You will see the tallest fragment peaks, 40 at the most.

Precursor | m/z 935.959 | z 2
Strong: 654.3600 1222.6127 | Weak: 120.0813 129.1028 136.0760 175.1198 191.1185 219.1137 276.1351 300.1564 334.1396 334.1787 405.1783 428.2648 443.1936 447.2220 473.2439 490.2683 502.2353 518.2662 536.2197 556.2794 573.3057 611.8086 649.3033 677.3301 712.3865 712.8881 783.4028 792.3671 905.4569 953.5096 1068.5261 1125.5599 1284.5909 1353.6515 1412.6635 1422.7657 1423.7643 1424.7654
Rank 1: AFGELMPGDGIEPEGPVR (99%)
PTMs: none | Formula: C82H127N21O27S | Theoretical neutral mass: 1869.8931 Da | Bond coverage: 11 of 17 | Protein match: Tungsten formylmethanofuran dehydrogenase family protein/molybdopterin binding protein (DVU_0175, Q72FN8) | Taxon: Nitratidesulfovibrio vulgaris | Measured neutral mass: 1869.903 Da | Order taken from the database: A1-F2, G8-D9, G10-I11, P13-E14, G15-V17
Interpreted peaks:
ion	m/z
y1	175.1198
y4	428.2648
y6	654.3600
y7	783.4028
y9	953.5096
y11	1125.5599
y12	1222.6127
y12 2+	611.8086
y13	1353.6515
y13 2+	677.3301
b2	219.1137
b3	276.1351
b4	405.1783
b5	518.2662
b6	649.3033
a2	191.1185
a5	490.2683
internal-GEL	300.1564
internal-FGE	334.1396
Imm-F	120.0813
Probable co-eluting peptide: AFAGLQDTYLNM[Oxidation]VGEAR (2+, m/z 936.46): y7 792.3671, y8 905.4569, y9 1068.5261, y11 1284.5909

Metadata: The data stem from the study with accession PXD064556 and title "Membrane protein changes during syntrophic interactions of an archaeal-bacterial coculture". Species listed for the study: Nitratidesulfovibrio vulgaris str. Hildenborough and Methanococcus maripaludis S2. The sample: material: whole cells; medium: CCMA medium, anaerobic, 37 °C; time: stationary phase. Digestion was done with trypsin. Acquisition details: instrument Orbitrap Exploris 480, fragmentation HCD.